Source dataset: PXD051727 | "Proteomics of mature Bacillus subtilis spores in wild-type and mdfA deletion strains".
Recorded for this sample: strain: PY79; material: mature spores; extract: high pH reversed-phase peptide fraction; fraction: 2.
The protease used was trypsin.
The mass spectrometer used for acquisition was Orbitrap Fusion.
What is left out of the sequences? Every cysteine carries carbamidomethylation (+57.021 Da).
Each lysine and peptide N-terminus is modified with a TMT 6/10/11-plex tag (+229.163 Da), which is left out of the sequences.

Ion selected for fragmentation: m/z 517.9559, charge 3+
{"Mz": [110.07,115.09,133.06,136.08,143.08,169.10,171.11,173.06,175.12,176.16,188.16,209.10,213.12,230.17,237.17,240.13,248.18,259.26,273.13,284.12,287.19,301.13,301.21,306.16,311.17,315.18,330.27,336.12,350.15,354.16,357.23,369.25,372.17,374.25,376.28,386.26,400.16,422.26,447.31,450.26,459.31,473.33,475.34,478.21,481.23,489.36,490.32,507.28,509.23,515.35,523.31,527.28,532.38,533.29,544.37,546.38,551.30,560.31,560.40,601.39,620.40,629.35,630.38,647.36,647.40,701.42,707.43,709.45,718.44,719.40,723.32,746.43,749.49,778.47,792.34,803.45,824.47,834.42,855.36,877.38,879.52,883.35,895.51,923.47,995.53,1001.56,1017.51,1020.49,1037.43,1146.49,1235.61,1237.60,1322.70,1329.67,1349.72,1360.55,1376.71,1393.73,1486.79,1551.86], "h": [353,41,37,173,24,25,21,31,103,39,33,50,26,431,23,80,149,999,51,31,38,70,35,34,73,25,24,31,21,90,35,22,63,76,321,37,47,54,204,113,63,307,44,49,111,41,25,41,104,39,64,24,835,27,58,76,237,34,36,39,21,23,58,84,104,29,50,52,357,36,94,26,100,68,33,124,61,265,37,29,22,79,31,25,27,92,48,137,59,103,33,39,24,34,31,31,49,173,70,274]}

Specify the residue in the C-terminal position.
It is arginine (R).

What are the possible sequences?
* GYTPADAN(deam)KR (confidence 0.99)

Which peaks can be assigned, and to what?
y1 +R	175.12
y2 +K	532.38
y3 +N(deam)	647.40
y4 +A	718.44
y7 +PAD	1001.56
b1 +G	287.19
b2 +Y	450.26
b3 +T	551.30
b5 +PA	719.40
b6 +D	834.42
b8 +AN(deam)	1020.49
y2-NH3	515.35
y3-NH3	630.38
y4-NH3	701.42
b3-H2O	533.29
a2	422.26
a3	523.31
parent	1551.86
internal-PAD	284.12
imm. Y	136.08
cleaved tag	230.17

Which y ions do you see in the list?
y1, y2, y3, y4 and y7.